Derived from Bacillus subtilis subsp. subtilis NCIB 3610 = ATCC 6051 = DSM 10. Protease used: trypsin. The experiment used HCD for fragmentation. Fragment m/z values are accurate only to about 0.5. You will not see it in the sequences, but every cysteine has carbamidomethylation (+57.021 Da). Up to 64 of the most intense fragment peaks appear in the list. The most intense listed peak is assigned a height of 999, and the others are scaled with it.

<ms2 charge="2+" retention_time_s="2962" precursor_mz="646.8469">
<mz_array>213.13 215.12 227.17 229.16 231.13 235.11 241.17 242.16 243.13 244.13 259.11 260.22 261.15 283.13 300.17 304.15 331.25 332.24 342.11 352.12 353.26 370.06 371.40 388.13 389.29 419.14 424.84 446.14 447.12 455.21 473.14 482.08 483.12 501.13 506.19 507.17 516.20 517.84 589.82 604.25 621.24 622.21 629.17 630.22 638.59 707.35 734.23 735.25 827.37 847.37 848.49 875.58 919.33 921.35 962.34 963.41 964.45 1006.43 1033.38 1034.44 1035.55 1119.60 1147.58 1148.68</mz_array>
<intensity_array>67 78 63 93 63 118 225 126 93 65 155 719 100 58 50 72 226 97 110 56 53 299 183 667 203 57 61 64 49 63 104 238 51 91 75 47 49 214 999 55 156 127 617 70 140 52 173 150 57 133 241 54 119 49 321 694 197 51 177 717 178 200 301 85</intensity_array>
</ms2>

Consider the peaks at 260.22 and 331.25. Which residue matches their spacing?
Delta = 71.03; match: alanine (A) (residue mass 71.04).

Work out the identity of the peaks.
260.22 [y2 +IK]; 331.25 [y3 +A]; 446.14 [y4 +D]; 589.82 [y10 2+]; 419.14 [b3 +DFR]; 506.19 [b4 +S]; 621.24 [b5 +D]; 734.23 [b6 +L]; 847.37 [b7 +L]; 962.34 [b8 +D]; 1033.38 [b9 +A]; 604.25 [b5-NH3]; 235.11 [a2]; 638.59 [precursor-NH3 2+]

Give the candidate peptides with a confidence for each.
DFRSDLLDAIK
Assignment confidence: high

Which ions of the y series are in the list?
y2, y3, y4 and y10.

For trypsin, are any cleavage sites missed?
Total missed: 1 (after R3).

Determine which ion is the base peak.
The identity of the m/z 589.82 peak is y10 2+: the last 10 residues (FRSDLLDAIK), charge 2+.